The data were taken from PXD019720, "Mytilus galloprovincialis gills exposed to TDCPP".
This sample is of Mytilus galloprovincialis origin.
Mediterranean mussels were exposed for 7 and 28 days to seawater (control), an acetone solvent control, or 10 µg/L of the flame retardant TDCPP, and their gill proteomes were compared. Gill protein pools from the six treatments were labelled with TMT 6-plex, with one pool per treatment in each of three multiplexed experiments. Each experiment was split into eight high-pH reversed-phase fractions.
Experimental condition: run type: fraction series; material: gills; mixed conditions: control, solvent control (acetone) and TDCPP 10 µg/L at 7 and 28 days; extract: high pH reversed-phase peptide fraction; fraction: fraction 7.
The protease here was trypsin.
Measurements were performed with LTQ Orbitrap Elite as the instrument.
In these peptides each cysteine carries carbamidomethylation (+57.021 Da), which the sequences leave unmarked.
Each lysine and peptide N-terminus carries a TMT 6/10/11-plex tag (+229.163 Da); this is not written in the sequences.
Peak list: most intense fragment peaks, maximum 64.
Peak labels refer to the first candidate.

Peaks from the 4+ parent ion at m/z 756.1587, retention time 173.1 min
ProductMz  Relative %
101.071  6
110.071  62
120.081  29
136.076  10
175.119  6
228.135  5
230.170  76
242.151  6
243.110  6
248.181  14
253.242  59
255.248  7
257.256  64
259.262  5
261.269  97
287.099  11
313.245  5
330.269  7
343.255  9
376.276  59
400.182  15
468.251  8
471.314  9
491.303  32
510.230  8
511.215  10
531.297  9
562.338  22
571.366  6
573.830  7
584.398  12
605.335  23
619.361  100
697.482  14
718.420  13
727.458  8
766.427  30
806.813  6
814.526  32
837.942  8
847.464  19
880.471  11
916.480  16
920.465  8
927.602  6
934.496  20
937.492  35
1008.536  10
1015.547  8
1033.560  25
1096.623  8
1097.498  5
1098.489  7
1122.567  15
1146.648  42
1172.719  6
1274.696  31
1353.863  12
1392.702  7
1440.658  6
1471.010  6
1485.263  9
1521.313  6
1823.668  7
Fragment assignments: Q immonium at 101.071 | H immonium at 110.071 | F immonium at 120.081 | int. IN at 228.135 | intact tag at 230.170 | int. LQ at 242.151 | int. NAG at 243.110 | int. GND at 287.099 | y1 at 376.276 | int. IGND at 400.182 | y2 at 491.303 | y3 at 562.338 | b8^2+ at 573.830 | b3 at 605.335 | y4 at 619.361 | b4 at 718.420 | y5 at 766.427 | b5 at 847.464 | y6 at 880.471 | b6-H2O at 916.480 | y7-NH3 at 920.465 | b6 at 934.496 | y7 at 937.492 | y8 at 1008.536 | b7-H2O at 1015.547 | b7 at 1033.560 | y9 at 1122.567 | b8 at 1146.648 | b9 at 1274.696
Match: HTHLESVLQIGNDLINAGNFGADK (99%)
Mass error: -0.9 ppm